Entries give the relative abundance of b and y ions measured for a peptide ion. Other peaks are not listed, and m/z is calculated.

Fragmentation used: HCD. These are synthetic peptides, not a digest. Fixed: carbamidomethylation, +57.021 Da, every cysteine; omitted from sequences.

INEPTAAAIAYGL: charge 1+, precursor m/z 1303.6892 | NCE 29
* 768.389;100 b8
* 697.352;43 b7
* 881.473;41 b9
* 952.510;31 b10
* 626.314;21 b6
* 1115.573;13 b11
* 357.177;12 b3
* 947.520;10 y10
* 352.187;8 y3
* 423.224;4 y4
* 555.277;4 b5
* 1172.595;4 b12
* 228.134;4 b2
* 607.345;3 y6
* 536.308;3 y5
* 749.419;2 y8
* 678.382;2 y7
* 1076.562;1 y11
* 189.123;1 y2

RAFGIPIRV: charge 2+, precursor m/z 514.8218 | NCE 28
* 545.319;100 b5
* 456.282;97 b8^2
* 872.535;34 y8
* 755.456;26 b7
* 484.324;18 y4
* 801.498;16 y7
* 321.690;12 b6^2
* 654.430;8 y6
* 118.086;6 y1
* 274.187;5 y2
* 432.235;5 b4
* 228.146;3 b2
* 375.214;2 b3

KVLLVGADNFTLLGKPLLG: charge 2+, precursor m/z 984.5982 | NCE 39
* 399.260;100 y4
* 341.255;63 b3
* 189.123;39 y2
* 553.407;39 b5
* 454.339;38 b4
* 527.355;32 y5
* 228.171;29 b2
* 584.377;24 y6
* 910.536;18 b9
* 697.461;17 y7
* 302.207;16 y3
* 1158.652;13 b11
* 796.493;12 b8
* 610.429;11 b6
* 1057.604;8 b10
* 1271.736;8 b12
* 681.466;7 b7

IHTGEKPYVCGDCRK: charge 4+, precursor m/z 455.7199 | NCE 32
* 577.758;100 y9^2
* 251.150;71 b2
* 232.126;54 y3^2
* 795.324;54 y6
* 385.508;51 y9^3
* 463.245;42 y3
* 529.231;37 y8^2
* 523.910;35 y13^3
* 635.293;34 y5
* 147.113;34 y1
* 398.165;31 y6^2
* 447.700;26 y7^2
* 569.596;22 y14^3
* 894.392;20 y7
* 538.262;15 b5
* 428.206;13 y10^3
* 734.837;11 y12^2
* 1154.508;11 y9
* 352.198;10 b3
* 785.361;7 y13^2
* 1057.455;7 y8
* 318.150;6 y5^2
* 463.740;6 b8^2
* 641.805;4 y10^2
* 763.410;4 b7
* 409.219;4 b4
* 471.220;3 y11^3

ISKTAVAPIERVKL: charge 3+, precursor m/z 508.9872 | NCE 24
* 427.777;100 y7^2
* 598.872;53 y11^2
* 706.435;49 y13^2
* 662.919;34 y12^2
* 854.546;32 y7
* 671.409;28 b7
* 463.295;27 y8^2
* 548.348;21 y10^2
* 644.409;15 y5
* 697.430;15 b13^2
* 512.829;13 y9^2
* 600.372;13 b6
* 201.123;12 b2
* 132.102;10 y1
* 757.493;10 y6
* 384.734;10 b8^2
* 329.218;8 b3
* 336.208;8 b7^2
* 633.382;8 b12^2
* 430.266;7 b4
* 501.303;6 b5
* 322.708;5 y5^2
* 925.583;5 y8
* 260.197;4 y2
* 300.689;3 b6^2
* 515.366;3 y4
* 258.187;2 y4^2
* 583.848;2 b11^2
* 505.798;2 b10^2
* 1024.651;1 y9
* 359.265;1 y3
* 441.276;1 b9^2

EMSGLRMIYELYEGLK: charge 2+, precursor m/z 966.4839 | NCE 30
* 317.218;100 y3
* 147.113;80 y1
* 1210.559;54 b10
* 1323.644;50 b11
* 446.261;35 y4
* 1615.750;34 b13
* 901.963;28 y15^2
* 609.324;27 y5
* 260.197;25 y2
* 662.325;23 b11^2
* 918.454;22 b8
* 1672.771;13 b14
* 1258.639;12 y10
* 605.783;11 b10^2
* 1486.707;10 b12
* 1014.514;8 y8
* 1785.855;8 b15
* 722.408;7 y6

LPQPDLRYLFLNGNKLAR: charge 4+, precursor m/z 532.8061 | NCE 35
* 597.341;100 y15^3
* 526.647;86 y13^3
* 895.507;36 y15^2
* 359.240;19 y3
* 789.467;17 y13^2
* 772.442;16 y7
* 658.399;15 y6
* 175.119;12 y1
* 672.378;10 y17^3
* 211.144;9 b2
* 386.725;9 y7^2
* 246.156;8 y2
* 487.335;8 y4
* 329.703;7 y6^2
* 443.267;6 y8^2
* 516.801;6 y9^2
* 551.282;6 b5
* 628.356;6 b16^3
* 601.378;5 y5
* 339.203;4 b3
* 885.526;4 y8
* 622.345;3 b10^2
* 640.027;3 y16^3
* 846.981;3 y14^2
* 564.990;3 y14^3
* 301.193;3 y5^2
* 244.171;2 y4^2
* 492.269;2 b8^2
* 959.536;2 y16^2
* 654.875;2 y11^2
* 1032.595;2 y9
* 573.343;2 y10^2
* 548.811;1 b9^2
* 488.953;1 y12^3

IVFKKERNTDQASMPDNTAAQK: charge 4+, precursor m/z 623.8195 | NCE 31
* 422.712;100 y8^2
* 759.407;81 b13^2
* 844.416;79 y8
* 715.891;32 b12^2
* 824.927;30 b14^2
* 747.363;25 y7
* 213.160;21 b2
* 632.336;21 y6
* 680.373;20 b11^2
* 417.246;19 y4
* 346.208;14 y3
* 616.343;13 b10^2
* 518.293;12 y5
* 147.113;10 y1
* 506.607;7 b13^3
* 275.171;5 y2
* 488.232;5 y9^2
* 453.917;4 b11^3
* 930.967;3 b16^2
* 477.597;3 b12^3
* 360.228;2 b3
* 975.456;2 y9
* 1231.679;2 b10
* 692.677;1 b18^3
* 411.231;1 b10^3
* 488.323;1 b4
* 1062.488;1 y10
* 558.830;1 b9^2
* 259.650;1 y5^2
* 987.989;1 b17^2

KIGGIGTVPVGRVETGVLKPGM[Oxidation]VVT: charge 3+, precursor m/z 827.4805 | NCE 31
* 1120.128;100 y23^2
* 867.517;96 b18^2
* 619.312;94 y6
* 931.565;88 b19^2
* 1006.564;74 y20^2
* 242.186;55 b2
* 469.313;53 b5
* 877.995;49 y17^2
* 726.451;42 b8
* 810.975;36 b17^2
* 1176.670;30 y24^2
* 682.406;18 b14^2
* 1620.943;16 b17
* 747.407;16 y7
* 978.053;16 y19^2
* 568.351;13 b12^2
* 299.208;13 b3
* 927.529;12 y18^2
* 1091.617;12 y22^2
* 627.382;11 b7
* 356.229;10 b4
* 860.491;10 y8
* 1008.602;10 b21^2
* 761.441;10 b16^2
* 1117.629;9 y11
* 526.335;8 b6
* 120.066;7 y1
* 922.572;7 b10
* 219.134;6 y2